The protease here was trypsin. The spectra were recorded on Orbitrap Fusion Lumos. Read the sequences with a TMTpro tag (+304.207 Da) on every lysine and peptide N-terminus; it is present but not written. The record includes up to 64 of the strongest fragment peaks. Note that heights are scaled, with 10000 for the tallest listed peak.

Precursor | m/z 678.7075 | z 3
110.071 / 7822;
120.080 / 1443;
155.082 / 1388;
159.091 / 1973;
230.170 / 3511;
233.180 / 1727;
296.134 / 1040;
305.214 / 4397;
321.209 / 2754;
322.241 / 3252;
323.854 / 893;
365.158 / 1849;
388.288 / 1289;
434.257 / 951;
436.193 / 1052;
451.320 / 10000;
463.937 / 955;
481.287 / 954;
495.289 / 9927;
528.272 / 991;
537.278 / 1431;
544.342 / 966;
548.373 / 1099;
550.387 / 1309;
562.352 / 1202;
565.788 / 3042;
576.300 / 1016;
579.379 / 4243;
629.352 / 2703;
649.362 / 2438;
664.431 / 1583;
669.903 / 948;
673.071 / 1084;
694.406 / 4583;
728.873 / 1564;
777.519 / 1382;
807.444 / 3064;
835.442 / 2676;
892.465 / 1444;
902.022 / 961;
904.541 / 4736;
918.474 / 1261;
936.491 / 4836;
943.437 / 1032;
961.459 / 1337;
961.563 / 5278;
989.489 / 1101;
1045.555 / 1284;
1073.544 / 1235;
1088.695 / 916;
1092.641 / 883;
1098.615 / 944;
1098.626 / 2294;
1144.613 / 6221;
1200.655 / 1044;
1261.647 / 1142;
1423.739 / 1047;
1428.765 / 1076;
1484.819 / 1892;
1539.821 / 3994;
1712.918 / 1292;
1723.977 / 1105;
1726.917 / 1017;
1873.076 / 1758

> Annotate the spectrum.
  451.320 y(1) +K
  579.379 y(2) +Q
  694.406 y(3) +D
  904.541 y(5) +PL
  961.563 y(6) +G
  481.287 y(6)^2+
  1098.626 y(7) +H
  1539.821 y(11)
  495.289 b(1) +W[+3.9949]
  649.362 b(3) +PG
  835.442 b(4) +W
  936.491 b(5) +T
  1073.544 b(6) +H
  537.278 b(6)^2+
  565.788 b(7)^2+ +G
  562.352 y(2)-NH3
  918.474 b(5)-H2O
  528.272 b(6)-H2O^2+
  807.444 a(4)
  1045.555 a(6)
  155.082 int(PG)
  296.134 int(THG)
  110.071 imm. H
  159.091 imm. W
  305.214 intact tag

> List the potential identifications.
W[+3.9949]PGWTHGPLDQK 90%

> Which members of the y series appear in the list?
y1, y2, y3, y5, y6, y7 and y11.